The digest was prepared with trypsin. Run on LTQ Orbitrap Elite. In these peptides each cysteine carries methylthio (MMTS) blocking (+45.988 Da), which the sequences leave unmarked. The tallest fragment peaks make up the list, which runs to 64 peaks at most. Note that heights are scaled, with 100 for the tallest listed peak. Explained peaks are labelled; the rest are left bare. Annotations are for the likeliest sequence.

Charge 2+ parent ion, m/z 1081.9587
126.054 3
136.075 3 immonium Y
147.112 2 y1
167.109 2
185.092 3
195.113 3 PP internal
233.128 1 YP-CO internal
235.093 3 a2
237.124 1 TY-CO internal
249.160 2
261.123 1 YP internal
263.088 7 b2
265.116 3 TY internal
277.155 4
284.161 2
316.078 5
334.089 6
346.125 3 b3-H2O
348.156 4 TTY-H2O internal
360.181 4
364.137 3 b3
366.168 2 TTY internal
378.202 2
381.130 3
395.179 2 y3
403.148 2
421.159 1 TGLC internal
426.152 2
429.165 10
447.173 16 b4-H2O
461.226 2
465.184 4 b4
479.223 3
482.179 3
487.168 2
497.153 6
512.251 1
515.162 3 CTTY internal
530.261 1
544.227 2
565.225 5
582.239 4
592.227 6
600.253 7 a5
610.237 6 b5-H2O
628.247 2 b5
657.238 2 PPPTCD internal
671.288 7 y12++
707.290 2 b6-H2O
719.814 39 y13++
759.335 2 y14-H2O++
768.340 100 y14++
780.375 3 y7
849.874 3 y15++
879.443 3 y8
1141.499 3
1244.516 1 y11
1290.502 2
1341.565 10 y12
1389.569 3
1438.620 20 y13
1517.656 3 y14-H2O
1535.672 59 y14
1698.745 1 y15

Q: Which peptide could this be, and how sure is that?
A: LCTTYPPPTCDVNTGLCVK
Conf.: 0.99

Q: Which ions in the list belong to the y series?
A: y1, y3, y7, y8, y11, y12, y13, y14 and y15.

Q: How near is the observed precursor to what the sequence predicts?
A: The calculated m/z comes out at 1081.9597, for an error of -0.9 ppm.